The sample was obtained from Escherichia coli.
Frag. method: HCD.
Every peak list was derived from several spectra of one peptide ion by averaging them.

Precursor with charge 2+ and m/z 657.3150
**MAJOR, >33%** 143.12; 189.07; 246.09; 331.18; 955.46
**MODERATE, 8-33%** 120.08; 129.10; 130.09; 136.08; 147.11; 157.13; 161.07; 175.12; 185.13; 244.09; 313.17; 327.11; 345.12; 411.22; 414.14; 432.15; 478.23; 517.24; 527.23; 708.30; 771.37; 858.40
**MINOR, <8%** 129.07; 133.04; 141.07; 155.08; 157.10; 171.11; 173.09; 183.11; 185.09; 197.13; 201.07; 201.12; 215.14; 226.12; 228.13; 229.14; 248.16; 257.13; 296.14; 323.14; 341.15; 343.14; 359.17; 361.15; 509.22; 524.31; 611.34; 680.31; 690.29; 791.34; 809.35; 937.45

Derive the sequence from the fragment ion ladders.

The neutral mass is 1312.615 Da for the 2+ precursor at m/z 657.3150.

y series, reading in from the C-terminus, initial value water plus a proton (19.018):
y1 147.11: +128.09 = K
y2 248.16: +101.05 = T
y3 411.22: +163.06 = Y
y4 524.31: +113.09 = L/I
y5 611.34: +87.03 = S
y? 771.37: +160.03 = a gap that could be C + G
y? 858.40: +87.03 = S
y? 955.46: +97.06 = P
Gap from the last y ion to MH+: 358.16 = a gap, not read here

The b ladder begins at 1.007 (a proton) and is read from the N-terminus:
b2 189.07: +188.06 = a gap that could be G + M, or S + T
b3 246.09: +57.02 = G
b4 359.17: +113.08 = L/I

These steps get as far as <188.06>GLPS<160.03>SLYTK, leaving the gaps open. Any L could be I.

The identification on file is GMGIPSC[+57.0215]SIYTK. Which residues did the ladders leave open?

188.06 = GM (calculated 188.062)
160.03 = C[+57.0215] (calculated 160.031)
Peptide mass: 1312.616 Da (calculated).

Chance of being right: 99%
Peaks accounted for: 147.11 y1, 248.16 y2, 411.22 y3, 524.31 y4, 611.34 y5, 771.37 y6, 858.40 y7, 955.46 y8, 478.23 y8^2, 189.07 b2, 246.09 b3, 359.17 b4, 129.10 y1-H2O, 130.09 y1-NH3, 937.45 y8-H2O, 161.07 a2, 331.18 a4, 143.12 GI-CO internal, 157.10 PS-CO internal, 171.11 GI internal, 183.11 SI-H2O internal, 185.09 PS internal, 201.12 SI internal, 327.11 PSC[+57.0215]-H2O internal, 343.14 C[+57.0215]SI-H2O internal, 345.12 PSC[+57.0215] internal, 361.15 C[+57.0215]SI internal, 432.15 PSC[+57.0215]S internal, 708.30 PSC[+57.0215]SIY internal, 133.04 C(cam) immonium, 136.08 Y immonium